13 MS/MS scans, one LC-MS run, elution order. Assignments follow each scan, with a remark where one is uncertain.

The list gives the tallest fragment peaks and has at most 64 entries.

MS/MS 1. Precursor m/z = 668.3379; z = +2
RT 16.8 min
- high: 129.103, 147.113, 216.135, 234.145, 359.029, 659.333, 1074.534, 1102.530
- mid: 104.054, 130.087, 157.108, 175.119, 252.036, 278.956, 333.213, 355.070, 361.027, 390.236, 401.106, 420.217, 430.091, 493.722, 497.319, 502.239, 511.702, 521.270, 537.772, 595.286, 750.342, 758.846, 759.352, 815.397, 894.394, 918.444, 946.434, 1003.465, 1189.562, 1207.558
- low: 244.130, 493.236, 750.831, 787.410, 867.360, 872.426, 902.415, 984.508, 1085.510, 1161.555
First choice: RKEENGTMGVSK
Match confidence: 0.90
Fragment ions:
immonium M	104.05
y(1)-H2O+	129.10
y(1)-NH3+	130.09
y(1)+	147.11
y(2)-H2O+	216.14
y(2)+	234.15
int(GVS)	244.13
y(3)+	333.21
y(4)+	390.24
b(9)-H2O++	493.24
b(9)-NH3++	493.72
b(9)++	502.24
y(5)+	521.27
b(11)++	595.29
precursor-H2O++	659.33
a(7)+	787.41
b(7)+	815.40
a(8)+	918.44
b(8)+	946.43
b(9)+	1003.47
a(10)+	1074.53
b(10)-NH3+	1085.51
b(10)+	1102.53
y(11)-H2O+	1161.56
b(11)+	1189.56

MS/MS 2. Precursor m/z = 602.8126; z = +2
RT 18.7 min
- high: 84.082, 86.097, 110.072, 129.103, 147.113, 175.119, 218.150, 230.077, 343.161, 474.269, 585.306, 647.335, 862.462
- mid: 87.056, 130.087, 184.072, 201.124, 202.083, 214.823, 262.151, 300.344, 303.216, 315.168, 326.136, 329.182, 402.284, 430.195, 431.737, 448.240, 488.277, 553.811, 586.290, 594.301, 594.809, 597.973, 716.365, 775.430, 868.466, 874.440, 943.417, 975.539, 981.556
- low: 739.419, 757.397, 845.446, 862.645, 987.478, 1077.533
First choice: NDISKAQTEAK
Match confidence: 0.99
Fragment ions:
immonium K-NH3	84.08
immonium L/I	86.10
a(1)+	87.06
y(1)-H2O+	129.10
y(1)-NH3+	130.09
y(1)+	147.11
y(2)-NH3+	201.12
a(2)+	202.08
y(2)+	218.15
b(2)+	230.08
b(6)++	315.17
b(3)-NH3+	326.14
y(3)-H2O+	329.18
b(3)+	343.16
b(4)+	430.20
y(8)++	431.74
y(4)+	448.24
y(9)++	488.28
precursor-NH3++	594.30
y(6)+	647.34
y(7)+	775.43
y(8)-NH3+	845.45
y(8)+	862.46
y(9)+	975.54
b(9)+	987.48

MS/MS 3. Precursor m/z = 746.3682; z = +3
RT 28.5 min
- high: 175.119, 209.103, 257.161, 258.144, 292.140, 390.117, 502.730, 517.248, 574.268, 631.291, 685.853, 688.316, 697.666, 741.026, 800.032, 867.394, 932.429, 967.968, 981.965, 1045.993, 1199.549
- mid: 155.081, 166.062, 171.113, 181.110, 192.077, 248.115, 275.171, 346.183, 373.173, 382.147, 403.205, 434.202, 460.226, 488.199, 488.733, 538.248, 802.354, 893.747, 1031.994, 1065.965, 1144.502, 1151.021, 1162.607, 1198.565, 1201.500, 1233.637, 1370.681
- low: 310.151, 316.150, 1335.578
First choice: REESIHDHAMERPAFGVQK
Match confidence: 0.90
Fragment ions:
int(HA-CO)	181.11
int(HA)	209.10
y(2)-H2O+	257.16
y(2)-NH3+	258.14
y(2)+	275.17
b(7)++	434.20
b(8)++	502.73
b(9)++	538.25
y(12)++	685.85
b(7)+	867.39
b(16)++	932.43
y(17)-NH3++	967.97
b(17)++	981.97
y(18)-H2O++	1031.99
b(18)++	1045.99
y(10)+	1162.61
y(11)+	1233.64
b(11)+	1335.58

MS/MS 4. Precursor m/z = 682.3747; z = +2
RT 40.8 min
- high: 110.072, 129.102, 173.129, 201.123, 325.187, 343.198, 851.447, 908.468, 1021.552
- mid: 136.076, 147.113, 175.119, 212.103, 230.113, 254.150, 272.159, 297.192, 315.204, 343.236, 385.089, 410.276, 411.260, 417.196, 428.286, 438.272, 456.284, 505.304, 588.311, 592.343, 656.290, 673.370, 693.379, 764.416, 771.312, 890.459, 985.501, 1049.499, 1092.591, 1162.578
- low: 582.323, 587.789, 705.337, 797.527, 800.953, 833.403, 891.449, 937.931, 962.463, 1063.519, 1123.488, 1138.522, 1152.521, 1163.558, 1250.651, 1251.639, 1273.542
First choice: LGTALGSATSGSITK
Match confidence: 0.99
Fragment ions:
y(1)-H2O+	129.10
y(1)+	147.11
int(SI-CO)	173.13
int(SI)	201.12
int(GTA-H2O)	212.10
int(GTA)	230.11
b(3)-H2O+	254.15
b(3)+	272.16
a(4)+	315.20
b(4)-H2O+	325.19
b(4)+	343.20
y(3)-H2O+	343.24
a(5)+	428.29
b(5)-H2O+	438.27
b(5)+	456.28
y(5)+	505.30
b(7)-H2O+	582.32
y(13)-H2O++	588.31
precursor-H2O++	673.37
y(7)+	693.38
y(8)+	764.42
y(9)+	851.45
y(10)-H2O+	890.46
y(10)-NH3+	891.45
y(10)+	908.47
b(12)-H2O+	985.50
y(11)+	1021.55
y(12)+	1092.59
y(14)+	1250.65

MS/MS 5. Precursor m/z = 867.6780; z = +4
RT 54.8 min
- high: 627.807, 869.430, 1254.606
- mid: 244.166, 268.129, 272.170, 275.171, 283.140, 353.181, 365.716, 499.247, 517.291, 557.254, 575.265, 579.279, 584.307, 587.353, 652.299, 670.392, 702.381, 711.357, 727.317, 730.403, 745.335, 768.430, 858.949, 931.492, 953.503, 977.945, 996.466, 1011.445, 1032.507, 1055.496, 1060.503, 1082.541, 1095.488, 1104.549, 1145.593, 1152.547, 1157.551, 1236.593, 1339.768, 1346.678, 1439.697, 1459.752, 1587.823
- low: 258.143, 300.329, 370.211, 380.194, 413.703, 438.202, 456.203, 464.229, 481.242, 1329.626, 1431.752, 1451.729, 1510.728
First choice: STPSTSTTPTATQPTSLGQLAGQPPGQSNQTSNPK
Match confidence: 0.60
Lower-ranked matches: other (prob. 0.40)
Fragment ions:
y(2)+	244.17
a(3)+	258.14
b(3)-H2O+	268.13
int(GQP)	283.14
int(GQLA)	370.21
int(GQPP)	380.19
int(PTATQ)	499.25
int(PSTSTT)	575.27
y(11)++	579.28
int(PTSLGQ)	584.31
y(12)++	627.81
b(8)-H2O+	745.34
y(10)+	1060.50
y(11)+	1157.55
y(12)-H2O+	1236.59
y(12)+	1254.61
y(14)+	1439.70
y(15)+	1510.73

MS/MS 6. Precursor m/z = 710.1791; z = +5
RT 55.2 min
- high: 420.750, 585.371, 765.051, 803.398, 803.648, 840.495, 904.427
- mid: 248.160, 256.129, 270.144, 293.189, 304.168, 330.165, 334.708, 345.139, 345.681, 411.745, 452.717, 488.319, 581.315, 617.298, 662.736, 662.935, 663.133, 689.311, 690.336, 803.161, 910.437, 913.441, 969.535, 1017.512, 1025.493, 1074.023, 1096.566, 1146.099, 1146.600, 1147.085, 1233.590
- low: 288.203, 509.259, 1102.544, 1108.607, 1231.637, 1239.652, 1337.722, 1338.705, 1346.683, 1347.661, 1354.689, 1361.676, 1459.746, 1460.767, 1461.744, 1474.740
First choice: TQDALQQRPSVLHNTSMKGVVTSVEPGTPTVLR
Match confidence: 0.90
Fragment ions:
int(PGT)	256.13
y(2)+	288.20
y(5)++	293.19
y(6)-H2O++	334.71
b(3)+	345.14
y(8)-H2O++	411.75
y(8)++	420.75
y(4)+	488.32
y(5)+	585.37
y(8)+	840.50
y(9)+	969.54
b(20)++	1096.57
b(21)++	1146.10
b(21)++ isotope	1146.60
b(23)-NH3++	1231.64
y(12)-NH3+	1239.65
b(12)+	1337.72

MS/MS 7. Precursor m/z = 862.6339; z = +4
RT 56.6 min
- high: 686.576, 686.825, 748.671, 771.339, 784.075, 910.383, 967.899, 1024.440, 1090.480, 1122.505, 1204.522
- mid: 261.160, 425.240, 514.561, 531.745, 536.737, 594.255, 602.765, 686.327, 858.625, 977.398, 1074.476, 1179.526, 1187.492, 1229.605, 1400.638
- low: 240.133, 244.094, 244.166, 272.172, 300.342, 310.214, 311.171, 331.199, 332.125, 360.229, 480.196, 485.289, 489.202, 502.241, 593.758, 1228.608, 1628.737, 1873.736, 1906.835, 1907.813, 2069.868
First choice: DSFDDRGPSLNPVLDYDHGSRSQESGYYDR
Match confidence: 0.60
Lower-ranked matches: other (prob. 0.40)
Fragment ions:
int(PVL)	310.21
int(NPV)	311.17
b(3)-H2O+	332.13
int(PVLD)	425.24
b(9)-H2O++	480.20
b(9)++	489.20
y(13)+++	514.56
b(10)-H2O++	536.74
b(11)-H2O++	593.76
b(11)-NH3++	594.26
b(11)++	602.77
y(19)+++	748.67
y(13)++	771.34
y(15)++	910.38
y(16)++	967.90
b(9)+	977.40
y(17)++	1024.44
b(10)+	1090.48
y(19)++	1122.51
y(20)++	1179.53
b(11)-NH3+	1187.49
b(11)+	1204.52
b(13)+	1400.64
b(15)+	1628.74
b(17)+	1906.84

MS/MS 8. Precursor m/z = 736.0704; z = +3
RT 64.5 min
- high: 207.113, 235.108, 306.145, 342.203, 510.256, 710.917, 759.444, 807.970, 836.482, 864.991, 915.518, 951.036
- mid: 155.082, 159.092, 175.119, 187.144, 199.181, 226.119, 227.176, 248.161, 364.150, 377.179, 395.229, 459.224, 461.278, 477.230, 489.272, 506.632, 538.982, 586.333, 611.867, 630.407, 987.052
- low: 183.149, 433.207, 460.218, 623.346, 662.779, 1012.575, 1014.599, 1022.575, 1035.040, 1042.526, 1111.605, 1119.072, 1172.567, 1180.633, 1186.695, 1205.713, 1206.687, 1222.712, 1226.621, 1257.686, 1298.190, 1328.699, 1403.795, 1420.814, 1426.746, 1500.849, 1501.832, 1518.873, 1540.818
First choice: YAAATGGPPPTPLPGLDRVSLR
Match confidence: 0.99
Fragment ions:
int(GP)	155.08
y(1)+	175.12
a(2)+	207.11
b(2)+	235.11
b(3)+	306.15
b(4)+	377.18
b(5)-H2O+	460.22
y(11)++	611.87
y(5)+	630.41
y(13)++	710.92
y(14)++	759.44
y(15)++	807.97
y(16)++	836.48
y(17)++	864.99
y(18)++	915.52
y(19)++	951.04
y(13)-NH3+	1403.80
y(13)+	1420.81
y(14)-NH3+	1500.85

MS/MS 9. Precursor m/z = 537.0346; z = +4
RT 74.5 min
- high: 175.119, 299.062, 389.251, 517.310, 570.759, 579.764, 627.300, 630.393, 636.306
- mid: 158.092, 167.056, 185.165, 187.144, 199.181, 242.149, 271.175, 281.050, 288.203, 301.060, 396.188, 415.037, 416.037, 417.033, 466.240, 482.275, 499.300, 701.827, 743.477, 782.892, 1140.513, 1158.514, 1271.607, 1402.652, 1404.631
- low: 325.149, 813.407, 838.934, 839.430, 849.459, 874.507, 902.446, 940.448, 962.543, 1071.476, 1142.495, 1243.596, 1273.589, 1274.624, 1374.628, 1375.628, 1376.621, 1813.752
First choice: TTDHLRDTMSLMILQTIR
Match confidence: 0.99
Fragment ions:
y(1)-NH3+	158.09
y(1)+	175.12
int(LQ)	242.15
y(2)-NH3+	271.18
y(2)+	288.20
y(3)+	389.25
y(4)-H2O+	499.30
y(4)+	517.31
b(10)-H2O++	570.76
b(10)++	579.76
b(11)-H2O++	627.30
y(5)+	630.39
b(11)++	636.31
b(12)++	701.83
y(6)+	743.48
b(8)+	940.45
b(10)-H2O+	1140.51
b(10)+	1158.51
b(11)+	1271.61
b(12)+	1402.65

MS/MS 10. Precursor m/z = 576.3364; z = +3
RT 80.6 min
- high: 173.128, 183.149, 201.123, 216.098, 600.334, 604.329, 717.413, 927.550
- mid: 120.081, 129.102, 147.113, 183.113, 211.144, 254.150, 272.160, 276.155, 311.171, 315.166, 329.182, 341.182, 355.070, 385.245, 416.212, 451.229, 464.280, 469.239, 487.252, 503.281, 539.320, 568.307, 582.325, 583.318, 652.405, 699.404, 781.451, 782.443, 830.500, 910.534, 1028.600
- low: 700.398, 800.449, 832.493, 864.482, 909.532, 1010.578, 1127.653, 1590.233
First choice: LSALSQVTPLLTNIEK
Match confidence: 0.99
Fragment ions:
y(1)-H2O+	129.10
y(1)+	147.11
a(2)+	173.13
b(2)-H2O+	183.11
int(PL-CO)	183.15
b(2)+	201.12
int(PL)	211.14
int(SQ)	216.10
b(3)-H2O+	254.15
b(3)+	272.16
y(2)+	276.16
int(LSQ-H2O)	311.17
int(SQV)	315.17
int(LSQ)	329.18
b(4)+	385.25
int(SQVT)	416.21
y(8)++	464.28
y(4)+	503.28
int(PLLTN)	539.32
b(6)-H2O+	582.33
b(6)+	600.33
y(5)+	604.33
int(PLLTNI)	652.41
b(7)+	699.40
y(6)+	717.41
b(8)-H2O+	782.44
b(8)+	800.45
y(7)+	830.50
y(8)-H2O+	909.53
y(8)+	927.55
b(10)+	1010.58
y(9)+	1028.60

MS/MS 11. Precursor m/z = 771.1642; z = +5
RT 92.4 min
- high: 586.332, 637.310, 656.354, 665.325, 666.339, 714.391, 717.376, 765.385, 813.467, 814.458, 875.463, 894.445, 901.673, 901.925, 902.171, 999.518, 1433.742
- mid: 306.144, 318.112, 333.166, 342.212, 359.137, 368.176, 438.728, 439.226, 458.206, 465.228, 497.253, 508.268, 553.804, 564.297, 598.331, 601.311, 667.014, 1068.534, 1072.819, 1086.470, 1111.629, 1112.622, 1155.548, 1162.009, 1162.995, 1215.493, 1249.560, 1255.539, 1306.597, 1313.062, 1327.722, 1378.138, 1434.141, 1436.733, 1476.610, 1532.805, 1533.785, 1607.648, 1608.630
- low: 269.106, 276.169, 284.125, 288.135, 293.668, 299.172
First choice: TFGEMADAFKSDYFNMPVHMVPTELVEKEFWR
Match confidence: 0.90
Fragment ions:
b(3)-H2O+	288.14
b(3)+	306.14
int(GEM)	318.11
int(VHM)	368.18
y(6)-H2O++	438.73
int(MPVH)	465.23
y(7)++	497.25
y(3)+	508.27
y(8)++	553.80
int(PVHMV)	564.30
y(4)+	637.31
y(16)+++	666.34
y(11)++	717.38
y(6)+	894.45
b(19)-NH3++	1086.47
b(22)-H2O++	1249.56
y(11)+	1433.74
y(12)+	1532.81

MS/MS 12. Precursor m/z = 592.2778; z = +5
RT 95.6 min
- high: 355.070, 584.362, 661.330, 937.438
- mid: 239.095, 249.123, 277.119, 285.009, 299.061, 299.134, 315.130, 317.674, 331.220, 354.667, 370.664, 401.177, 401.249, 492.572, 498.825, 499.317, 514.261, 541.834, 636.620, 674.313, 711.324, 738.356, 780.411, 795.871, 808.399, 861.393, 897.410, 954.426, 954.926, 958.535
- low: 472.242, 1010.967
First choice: ERDLFFELDAMDHLESFIAECDRR
Match confidence: 0.90
Fragment ions:
b(4)-NH3++	249.12
int(FE)	277.12
y(2)+	331.22
b(3)+	401.18
y(12)+++	492.57
b(4)+	514.26
y(16)+++	636.62
b(5)+	661.33
y(17)+++	674.31
y(12)++	738.36
y(13)++	795.87
b(6)+	808.40
y(14)++	861.39
b(7)+	937.44
y(16)++	954.43
y(16)++ isotope	954.93
y(17)++	1010.97

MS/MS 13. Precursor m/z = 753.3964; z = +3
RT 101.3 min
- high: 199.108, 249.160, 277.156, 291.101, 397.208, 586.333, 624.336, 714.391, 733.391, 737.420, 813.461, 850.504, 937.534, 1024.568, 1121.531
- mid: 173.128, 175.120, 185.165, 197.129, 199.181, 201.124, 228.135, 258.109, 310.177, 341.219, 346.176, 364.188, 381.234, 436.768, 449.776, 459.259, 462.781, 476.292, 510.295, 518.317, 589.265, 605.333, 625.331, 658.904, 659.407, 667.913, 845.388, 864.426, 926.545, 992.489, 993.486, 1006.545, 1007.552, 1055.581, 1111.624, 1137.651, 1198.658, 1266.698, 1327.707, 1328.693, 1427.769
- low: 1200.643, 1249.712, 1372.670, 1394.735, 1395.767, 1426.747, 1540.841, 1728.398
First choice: YLSLQQMQELSSILNLSYK
Match confidence: 0.99
Fragment ions:
int(LS-CO)	173.13
y(3)++	199.11
int(LS)	201.12
int(LN)	228.14
a(2)+	249.16
int(QE)	258.11
b(2)+	277.16
y(2)+	310.18
int(ILN)	341.22
b(3)-H2O+	346.18
b(3)+	364.19
y(3)+	397.21
b(4)-H2O+	459.26
y(4)+	510.30
b(5)+	605.33
y(5)+	624.34
b(6)+	733.39
y(6)+	737.42
y(7)+	850.50
b(7)+	864.43
y(8)+	937.53
b(8)+	992.49
y(9)-NH3+	1007.55
y(9)+	1024.57
b(9)+	1121.53
y(10)+	1137.65
y(11)+	1266.70

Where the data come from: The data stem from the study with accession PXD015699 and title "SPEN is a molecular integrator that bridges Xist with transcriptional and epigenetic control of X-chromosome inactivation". Species: Mus musculus. Conditions of this sample: material: nuclear extract; extract: GFP-trap immunoprecipitate. Proteins were proteolysed with trypsin. Spectra were recorded on Q Exactive HF-X using HCD fragmentation.